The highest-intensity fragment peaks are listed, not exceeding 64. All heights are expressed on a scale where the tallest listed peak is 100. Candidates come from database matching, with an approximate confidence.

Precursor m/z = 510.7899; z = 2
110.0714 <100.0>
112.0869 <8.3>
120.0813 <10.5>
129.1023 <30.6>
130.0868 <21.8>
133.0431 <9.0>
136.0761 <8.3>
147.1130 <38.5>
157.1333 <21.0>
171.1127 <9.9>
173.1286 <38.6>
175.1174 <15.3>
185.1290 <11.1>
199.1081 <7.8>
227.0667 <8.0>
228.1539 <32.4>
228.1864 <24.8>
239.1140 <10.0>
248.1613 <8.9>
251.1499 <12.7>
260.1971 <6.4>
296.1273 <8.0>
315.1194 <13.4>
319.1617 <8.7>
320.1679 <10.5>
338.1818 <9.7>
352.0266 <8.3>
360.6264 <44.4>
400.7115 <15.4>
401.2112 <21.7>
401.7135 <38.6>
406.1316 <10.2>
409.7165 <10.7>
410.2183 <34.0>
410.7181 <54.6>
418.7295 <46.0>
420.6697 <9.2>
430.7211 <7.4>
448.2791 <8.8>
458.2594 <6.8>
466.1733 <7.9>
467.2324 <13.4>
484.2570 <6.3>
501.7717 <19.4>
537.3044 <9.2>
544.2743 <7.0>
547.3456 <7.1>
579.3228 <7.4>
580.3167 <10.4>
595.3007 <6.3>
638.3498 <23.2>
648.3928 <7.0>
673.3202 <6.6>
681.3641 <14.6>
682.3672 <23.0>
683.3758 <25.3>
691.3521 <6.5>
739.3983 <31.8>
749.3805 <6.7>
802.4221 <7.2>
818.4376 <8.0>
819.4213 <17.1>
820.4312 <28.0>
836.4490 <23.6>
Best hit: LAPTTYNLK
Confidence in the match: very strong, 99%
Molecular formula: C47H77N11O14
Monoisotopic mass: 1019.5651 Da
Bond coverage: 6 of 8
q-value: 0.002
Order not fixed by the main ion series: L1-A2, Y6-N7
Ions assigned:
m/z 129.1023: y1-H2O
m/z 130.0868: y1-NH3
m/z 136.0761: imm. Y
m/z 147.1130: y1
m/z 157.1333: a2
m/z 185.1290: b2
m/z 260.1971: y2
m/z 410.2183: y7-NH3^2
m/z 418.7295: y7^2
m/z 537.3044: y4
m/z 638.3498: y5
m/z 739.3983: y6
m/z 818.4376: y7-H2O
m/z 819.4213: y7-NH3
m/z 836.4490: y7

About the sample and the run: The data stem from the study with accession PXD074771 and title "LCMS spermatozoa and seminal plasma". The specimen is from Equus caballus. Sample details: material: spermatozoa (semen pellet). Proteolytic enzyme: trypsin. Fragmentation by HCD; spectra measured on Q Exactive HF.